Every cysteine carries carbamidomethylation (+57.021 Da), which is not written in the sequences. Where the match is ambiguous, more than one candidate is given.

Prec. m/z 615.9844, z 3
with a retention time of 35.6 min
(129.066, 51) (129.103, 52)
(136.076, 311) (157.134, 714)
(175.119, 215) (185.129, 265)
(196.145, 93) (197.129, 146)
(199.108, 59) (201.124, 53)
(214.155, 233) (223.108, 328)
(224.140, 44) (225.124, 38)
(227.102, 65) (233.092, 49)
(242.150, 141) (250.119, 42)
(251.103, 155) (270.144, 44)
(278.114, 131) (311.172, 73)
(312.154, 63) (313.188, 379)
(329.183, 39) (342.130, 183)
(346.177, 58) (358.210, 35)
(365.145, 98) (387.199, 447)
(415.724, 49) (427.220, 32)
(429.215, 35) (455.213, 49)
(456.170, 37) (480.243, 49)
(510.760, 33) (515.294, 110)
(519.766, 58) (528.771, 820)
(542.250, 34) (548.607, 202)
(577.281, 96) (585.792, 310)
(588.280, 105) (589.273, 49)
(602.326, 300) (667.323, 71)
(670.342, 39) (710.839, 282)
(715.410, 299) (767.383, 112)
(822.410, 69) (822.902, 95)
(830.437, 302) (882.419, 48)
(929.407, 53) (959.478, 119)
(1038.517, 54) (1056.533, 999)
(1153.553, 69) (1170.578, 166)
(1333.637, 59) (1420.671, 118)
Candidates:
1. AIQISYNPEDLSKPDR, probability 99%
Mods: none
Precursor mass error: +2.5 ppm
Intensity explained: 88%
Cleavages seen: 13 of 15
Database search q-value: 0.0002
Residues the ladder does not order: A1-I2, P14-D15
Peak identities: y9 (1056.533), y9^2 (528.771), a2 (157.134), y3 (387.199), b3 (313.188), SY-28 internal (223.108), Imm-Y (136.076), y10^2 (585.792), y7 (830.437), y5 (602.326), y6 (715.410), y12^2 (710.839), b2 (185.129), IQ-28 internal (214.155), y1 (175.119), PED internal (342.130), y10 (1170.578), SY internal (251.103), IQ internal (242.150), YN internal (278.114), y8 (959.478), y12 (1420.671), y13^2 (767.383), y4 (515.294), SYN internal (365.145), y10-17^2 (577.281), y14-17^2 (822.902), QIS-18 internal (311.172), y11^2 (667.323), y10-17 (1153.553), y14-18^2 (822.410), PE internal (227.102), PE-28 internal (199.108), y11 (1333.637), y9-18^2 (519.766), y9-18 (1038.517), IS internal (201.124), y7^2 (415.724), SY-18 internal (233.092), y8^2 (480.243), PEDL internal (455.213), YN-28 internal (250.119), PEDLSK internal (670.342), QIS internal (329.183), NPED internal (456.170), y6^2 (358.210), PEDLS internal (542.250)

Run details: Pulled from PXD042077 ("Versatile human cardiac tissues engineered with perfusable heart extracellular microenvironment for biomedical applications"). The sample material stems from Sus scrofa domesticus. Conditions of this sample: material: decellularized heart extracellular matrix hydrogel. Digestion was done with trypsin. Setup: Q Exactive HF, HCD.